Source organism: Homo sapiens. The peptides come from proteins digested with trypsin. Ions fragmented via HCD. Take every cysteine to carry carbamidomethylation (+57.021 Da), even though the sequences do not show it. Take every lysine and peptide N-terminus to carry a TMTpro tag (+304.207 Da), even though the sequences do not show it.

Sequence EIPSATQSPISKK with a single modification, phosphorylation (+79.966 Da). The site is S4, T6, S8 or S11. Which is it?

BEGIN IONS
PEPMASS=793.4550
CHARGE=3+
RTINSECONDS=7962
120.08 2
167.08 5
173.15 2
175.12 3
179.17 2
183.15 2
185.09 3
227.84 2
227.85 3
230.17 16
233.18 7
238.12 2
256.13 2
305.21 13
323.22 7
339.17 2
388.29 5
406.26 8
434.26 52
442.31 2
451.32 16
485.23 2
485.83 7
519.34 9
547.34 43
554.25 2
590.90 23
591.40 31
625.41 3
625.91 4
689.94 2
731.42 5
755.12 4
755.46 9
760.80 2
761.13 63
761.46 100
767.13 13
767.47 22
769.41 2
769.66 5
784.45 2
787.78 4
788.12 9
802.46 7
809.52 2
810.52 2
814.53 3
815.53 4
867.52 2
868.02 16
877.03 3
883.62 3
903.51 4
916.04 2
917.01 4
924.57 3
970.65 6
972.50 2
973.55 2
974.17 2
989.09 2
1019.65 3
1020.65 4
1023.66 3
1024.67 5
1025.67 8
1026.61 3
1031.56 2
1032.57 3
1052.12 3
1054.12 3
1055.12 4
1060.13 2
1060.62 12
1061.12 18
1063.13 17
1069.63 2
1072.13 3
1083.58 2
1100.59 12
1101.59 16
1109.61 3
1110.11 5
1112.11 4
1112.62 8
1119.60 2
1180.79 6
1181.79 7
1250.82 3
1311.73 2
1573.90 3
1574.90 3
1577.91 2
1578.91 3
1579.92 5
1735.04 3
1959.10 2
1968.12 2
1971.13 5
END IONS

On the basis of b6 at 903.51 and b7 at 1031.56, the site that fits is S8, not T6. Take y3^2 at 485.83, y5^2 at 590.90 and y3 at 970.65: this evidence fits S8 and not S11. Looking at b4 at 731.42, b5 at 802.46 and b6 at 903.51, the match is with S8, not with S4. Modification site S8, peptide EIPSATQS(ph)PISKK.

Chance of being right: 99%
Marked peaks: PSA-H2O internal (238.12) | PSA internal (256.13) | tag ion (305.21) | a1 (406.26) | b1 (434.26) | y2^2 (442.31) | y1 (451.32) | PSATQ internal (485.23) | y3^2 (485.83) | a2 (519.34) | b2 (547.34) | y5^2 (590.90) | y5^2 M+1 (591.40) | y6-H3PO4^2 (625.41) | y6-H3PO4^2 M+1 (625.91) | b4 (731.42) | precursor-H3PO4^3 (760.80) | b5-H2O (784.45) | precursor-NH3^3 (787.78) | precursor-NH3^3 M+1 (788.12) | b5 (802.46) | y11-H3PO4^2 (867.52) | y2 (883.62) | b6 (903.51) | y3 (970.65) | b7 (1031.56) | b8-H3PO4 (1100.59) | b8-H3PO4 M+1 (1101.59) | y5 (1180.79) | y5 M+1 (1181.79)